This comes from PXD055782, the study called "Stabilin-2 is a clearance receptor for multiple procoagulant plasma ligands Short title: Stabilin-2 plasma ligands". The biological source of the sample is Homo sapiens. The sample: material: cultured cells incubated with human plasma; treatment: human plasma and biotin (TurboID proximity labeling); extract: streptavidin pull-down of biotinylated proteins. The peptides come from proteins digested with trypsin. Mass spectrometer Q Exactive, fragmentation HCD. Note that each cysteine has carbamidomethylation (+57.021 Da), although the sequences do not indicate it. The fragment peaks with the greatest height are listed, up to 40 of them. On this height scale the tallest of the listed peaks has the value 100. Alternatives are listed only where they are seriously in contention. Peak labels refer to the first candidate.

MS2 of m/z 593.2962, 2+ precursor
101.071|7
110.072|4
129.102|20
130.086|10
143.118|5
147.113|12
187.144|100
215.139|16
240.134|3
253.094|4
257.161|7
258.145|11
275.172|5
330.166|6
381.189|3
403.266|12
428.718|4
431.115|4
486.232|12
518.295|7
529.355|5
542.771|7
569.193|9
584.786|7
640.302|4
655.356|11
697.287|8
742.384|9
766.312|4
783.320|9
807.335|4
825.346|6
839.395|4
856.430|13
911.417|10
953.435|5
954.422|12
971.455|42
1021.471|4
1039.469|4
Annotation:
147.113 → y1 +K
275.172 → y2 +Q
403.266 → y3 +K
518.295 → y4 +D
655.356 → y5 +H
742.384 → y6 +S
856.430 → y7 +N
428.718 → y7^2
971.455 → y8 +D
486.232 → y8^2
542.771 → y9^2 +L
215.139 → b2 +TL
330.166 → b3 +D
783.320 → b7
911.417 → b8 +K
1039.469 → b9 +Q
129.102 → y1-H2O
130.086 → y1-NH3
257.161 → y2-H2O
258.145 → y2-NH3
839.395 → y7-NH3
953.435 → y8-H2O
954.422 → y8-NH3
766.312 → b7-NH3
1021.471 → b9-H2O
187.144 → a2
584.786 → p-NH3^2
253.094 → internal HD
381.189 → internal HDK
101.071 → Q immonium
110.072 → H immonium
Top candidate: TLDNSHDKQK, 99%
Mods: none
Molecular formula: C48H80N16O19
Theoretical neutral mass: 1184.5786 Da
Bond coverage: 9 of 9
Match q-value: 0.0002
Organism: Homo sapiens
Precursor neutral mass: 1184.578 Da